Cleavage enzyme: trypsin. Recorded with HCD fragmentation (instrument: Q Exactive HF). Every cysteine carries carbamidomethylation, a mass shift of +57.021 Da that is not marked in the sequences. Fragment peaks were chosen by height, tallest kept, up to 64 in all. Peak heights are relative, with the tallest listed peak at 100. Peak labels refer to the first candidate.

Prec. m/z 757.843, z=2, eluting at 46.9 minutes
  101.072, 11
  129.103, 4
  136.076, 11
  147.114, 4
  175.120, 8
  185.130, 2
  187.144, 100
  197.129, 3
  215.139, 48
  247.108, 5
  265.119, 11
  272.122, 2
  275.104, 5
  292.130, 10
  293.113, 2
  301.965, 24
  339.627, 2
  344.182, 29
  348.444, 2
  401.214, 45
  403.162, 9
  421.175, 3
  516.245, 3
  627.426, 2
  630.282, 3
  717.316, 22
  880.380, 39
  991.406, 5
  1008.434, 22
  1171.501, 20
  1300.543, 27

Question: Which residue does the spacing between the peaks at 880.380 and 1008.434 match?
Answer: The observed gap, 128.054, agrees with the residue mass of glutamine (Q), 128.059.

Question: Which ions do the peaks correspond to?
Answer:
- imm. Q, 101.072
- imm. Y, 136.076
- y1, 175.120
- a2, 187.144
- b2-H2O, 197.129
- b2, 215.139
- int. EY-CO, 265.119
- int. EY-H2O, 275.104
- int. YQ, 292.130
- int. EY, 293.113
- b3, 344.182
- y3, 401.214
- int. EYQ-H2O, 403.162
- int. EYQ, 421.175
- y4, 516.245
- y5, 630.282
- y6, 717.316
- y7, 880.380
- y8-NH3, 991.406
- y8, 1008.434
- y9, 1171.501
- y10, 1300.543

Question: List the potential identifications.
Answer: TIEYQYSNDPER, 99%